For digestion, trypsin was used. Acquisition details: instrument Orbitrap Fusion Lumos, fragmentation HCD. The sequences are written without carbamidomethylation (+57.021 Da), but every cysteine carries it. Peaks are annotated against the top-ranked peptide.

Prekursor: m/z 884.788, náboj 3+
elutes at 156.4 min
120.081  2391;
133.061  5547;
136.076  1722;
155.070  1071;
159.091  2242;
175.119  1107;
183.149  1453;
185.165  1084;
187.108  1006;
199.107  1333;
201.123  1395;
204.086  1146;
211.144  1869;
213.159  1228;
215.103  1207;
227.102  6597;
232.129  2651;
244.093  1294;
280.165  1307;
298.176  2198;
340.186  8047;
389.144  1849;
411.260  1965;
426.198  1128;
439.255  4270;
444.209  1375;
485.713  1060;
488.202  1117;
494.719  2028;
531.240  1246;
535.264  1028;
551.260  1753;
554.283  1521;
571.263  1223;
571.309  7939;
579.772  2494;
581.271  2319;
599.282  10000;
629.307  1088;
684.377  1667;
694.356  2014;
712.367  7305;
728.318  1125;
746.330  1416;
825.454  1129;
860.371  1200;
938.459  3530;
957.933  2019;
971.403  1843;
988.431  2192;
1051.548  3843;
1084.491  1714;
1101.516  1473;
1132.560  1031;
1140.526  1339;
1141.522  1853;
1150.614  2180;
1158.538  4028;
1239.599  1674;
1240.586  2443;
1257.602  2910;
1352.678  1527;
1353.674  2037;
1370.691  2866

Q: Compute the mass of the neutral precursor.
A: Multiplying (m/z − 1.00728) by 3 gives a neutral mass of 2651.342 Da.

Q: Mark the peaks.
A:
133.061 → y1 +N
232.129 → y2 +V
571.309 → y5 +PEL
244.093 → b2 +QD
444.209 → b4 +SL
531.240 → b5 +S
746.330 → b7 +SQ
860.371 → b8 +N
988.431 → b9 +Q
1101.516 → b10 +L
1158.538 → b11 +G
1257.602 → b12 +V
1370.691 → b13 +L
215.103 → y2-NH3
554.283 → y5-NH3
426.198 → b4-H2O
728.318 → b7-H2O
971.403 → b9-NH3
1084.491 → b10-NH3
1140.526 → b11-H2O
1239.599 → b12-H2O
1240.586 → b12-NH3
1352.678 → b13-H2O
1353.674 → b13-NH3
280.165 → int. PLS-H2O
298.176 → int. PLS
340.186 → int. IPE
389.144 → int. SWD
411.260 → int. LPLS
439.255 → int. PELV
599.282 → int. PLSWD
712.367 → int. PLSWDI
159.091 → immonium W
1141.522 → b11-H2O M+1

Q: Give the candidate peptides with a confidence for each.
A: QDSLSSQNQLGVLPLSWDIPELVN
Certainty: 99%

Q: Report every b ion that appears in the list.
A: b2, b4, b5, b7, b8, b9, b10, b11, b12 and b13.

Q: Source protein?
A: Complement C3 (C3, P01024), residues 177 to 200.

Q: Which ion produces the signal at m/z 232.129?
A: The peak at m/z 232.129 is assigned to y2, which represents the last 2 residues (VN), charge 1+.